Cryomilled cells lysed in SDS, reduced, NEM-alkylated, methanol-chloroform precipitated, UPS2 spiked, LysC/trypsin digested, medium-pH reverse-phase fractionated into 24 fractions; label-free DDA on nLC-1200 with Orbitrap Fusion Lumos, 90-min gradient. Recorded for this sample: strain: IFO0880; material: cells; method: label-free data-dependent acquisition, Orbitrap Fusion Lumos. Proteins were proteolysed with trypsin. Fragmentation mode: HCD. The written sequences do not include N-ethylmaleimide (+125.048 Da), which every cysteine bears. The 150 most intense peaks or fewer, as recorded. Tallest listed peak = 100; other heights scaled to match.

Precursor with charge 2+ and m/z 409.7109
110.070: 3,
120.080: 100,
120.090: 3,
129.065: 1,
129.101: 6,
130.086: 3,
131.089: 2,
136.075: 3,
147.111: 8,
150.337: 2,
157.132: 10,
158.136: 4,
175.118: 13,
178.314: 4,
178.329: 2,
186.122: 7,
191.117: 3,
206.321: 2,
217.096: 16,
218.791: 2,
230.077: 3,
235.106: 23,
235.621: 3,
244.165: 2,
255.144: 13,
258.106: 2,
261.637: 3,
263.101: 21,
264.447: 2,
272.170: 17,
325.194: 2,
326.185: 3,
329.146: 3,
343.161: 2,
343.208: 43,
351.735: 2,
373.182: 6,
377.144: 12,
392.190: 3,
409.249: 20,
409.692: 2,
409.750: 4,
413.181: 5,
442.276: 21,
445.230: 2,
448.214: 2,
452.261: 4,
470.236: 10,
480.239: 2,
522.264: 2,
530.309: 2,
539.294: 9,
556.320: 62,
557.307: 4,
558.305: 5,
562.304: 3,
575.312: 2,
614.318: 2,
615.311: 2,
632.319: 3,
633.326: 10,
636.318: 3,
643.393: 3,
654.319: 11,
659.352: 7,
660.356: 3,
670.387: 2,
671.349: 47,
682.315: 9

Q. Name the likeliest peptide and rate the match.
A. FDNVAPR - confident

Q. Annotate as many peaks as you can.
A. 175.118 y1+ | 272.170 y2+ | 343.208 y3+ | 442.276 y4+ | 556.320 y5+ | 671.349 y6+ | 263.101 b2+ | 377.144 b3+ | 255.144 y2-NH3+ | 326.185 y3-NH3+ | 539.294 y5-NH3+ | 654.319 y6-NH3+ | 235.106 a2+ | 230.077 internal-DN | 329.146 internal-DNV | 120.080 imm(F)

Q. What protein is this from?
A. Uncharacterized protein (FGENESH: predicted gene_13.181, A0A0K3CPV6, Rhodotorula toruloides), residues 41 to 47 (shared; other genes: 2).

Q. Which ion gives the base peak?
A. Identity of m/z 120.080: imm(F) - the immonium ion of phenylalanine.

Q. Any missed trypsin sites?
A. It has none.

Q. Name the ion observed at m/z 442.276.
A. What appears at m/z 442.276 is y4+, namely the last 4 residues (VAPR), charge 1+.